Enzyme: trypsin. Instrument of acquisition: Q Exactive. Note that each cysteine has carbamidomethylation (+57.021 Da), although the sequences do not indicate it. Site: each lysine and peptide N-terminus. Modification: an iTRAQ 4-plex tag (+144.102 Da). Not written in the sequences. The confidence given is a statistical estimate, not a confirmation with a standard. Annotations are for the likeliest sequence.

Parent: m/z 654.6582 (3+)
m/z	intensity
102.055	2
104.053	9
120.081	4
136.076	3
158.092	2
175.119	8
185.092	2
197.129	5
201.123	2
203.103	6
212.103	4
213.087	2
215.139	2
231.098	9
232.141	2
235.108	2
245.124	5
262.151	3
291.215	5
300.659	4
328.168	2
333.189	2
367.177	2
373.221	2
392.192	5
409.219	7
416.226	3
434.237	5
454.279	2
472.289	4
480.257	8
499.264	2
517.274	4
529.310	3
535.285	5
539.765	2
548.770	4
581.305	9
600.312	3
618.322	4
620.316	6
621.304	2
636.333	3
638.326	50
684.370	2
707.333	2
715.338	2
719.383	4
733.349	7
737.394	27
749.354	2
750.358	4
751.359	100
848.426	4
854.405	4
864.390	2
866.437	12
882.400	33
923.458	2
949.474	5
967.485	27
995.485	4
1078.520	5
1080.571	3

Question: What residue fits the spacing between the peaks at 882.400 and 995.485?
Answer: Subtraction gives 113.085, which matches the residue mass of leucine or isoleucine (L/I) (113.084).

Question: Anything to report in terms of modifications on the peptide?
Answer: Nope.

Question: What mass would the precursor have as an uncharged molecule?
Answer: The expression (m/z − 1.00728) × 3 evaluates to 1960.953 Da.

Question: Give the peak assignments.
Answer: y1 175.119; y2 262.151; y3 409.219; y4 480.257; y5 581.305; y6 638.326; y7 737.394; y8 866.437; y9 967.485; y10 1080.571; b1 232.141; b2 333.189; b3 434.237; b4 535.285; b5 636.333; b6 751.359; b7 882.400; b8 995.485; y1-NH3 158.092; y2-NH3 245.124; y3-NH3 392.192; y6-H2O 620.316; y6-NH3 621.304; y7-H2O 719.383; y8-H2O 848.426; y9-H2O 949.474; b3-H2O 416.226; b4-H2O 517.274; b5-H2O 618.322; b6-H2O 733.349; b7-H2O 864.390; b9-H2O 1078.520; a7 854.405; internal-TT-H2O 185.092; internal-IT-H2O 197.129; internal-TT 203.103; internal-TE-H2O 213.087; internal-IT 215.139; internal-TE 231.098; internal-FS 235.108; E immonium 102.055; M immonium 104.053; F immonium 120.081

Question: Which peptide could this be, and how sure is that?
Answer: STTTTDMITEVGTAFSR
Confidence in the match: confident

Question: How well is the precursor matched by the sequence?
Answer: Calculated m/z: 654.6584; error: -0.3 ppm.